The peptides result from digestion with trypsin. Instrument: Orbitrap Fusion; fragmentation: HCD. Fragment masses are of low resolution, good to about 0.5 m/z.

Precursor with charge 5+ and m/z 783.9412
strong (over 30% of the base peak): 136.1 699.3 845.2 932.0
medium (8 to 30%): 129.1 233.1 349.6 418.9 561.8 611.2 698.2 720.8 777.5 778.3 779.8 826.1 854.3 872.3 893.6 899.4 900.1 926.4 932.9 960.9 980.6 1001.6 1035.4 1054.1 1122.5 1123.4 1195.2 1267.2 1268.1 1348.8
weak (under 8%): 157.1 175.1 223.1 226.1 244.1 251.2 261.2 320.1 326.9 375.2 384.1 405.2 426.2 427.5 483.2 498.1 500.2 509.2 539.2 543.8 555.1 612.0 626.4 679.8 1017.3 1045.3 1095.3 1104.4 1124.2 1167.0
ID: HGSGSGQSSSYSPYGSGSGWSSSRGPYESGSGHSSGLGHR isolated at M+1 - 0.90
Calculated monoisotopic mass: 3913.6661 Da
Share of listed intensity explained: 56%
Bond coverage: 15 of 39
Peak assignments: imm Y = 136.1, y1 = 175.1, b8^2 = 349.6, b5 = 426.2, b6 = 483.2, y5 = 539.2, b12^2 = 561.8, b7 = 611.2, b7 13C = 612.0, y6 = 626.4, b8 = 698.2, y25^3 = 826.1, y26^3 = 845.2, b10-H2O = 854.3, b10 = 872.3, y27^3 = 899.4, y28^3 = 932.0, y29^3 = 960.9, y20^2 = 1001.6, b11-H2O = 1017.3, b11 = 1035.4, b12-H2O = 1104.4, b12 = 1122.5, b12 13C = 1123.4, y24^2 = 1195.2, y26^2 = 1267.2, y27^2 = 1348.8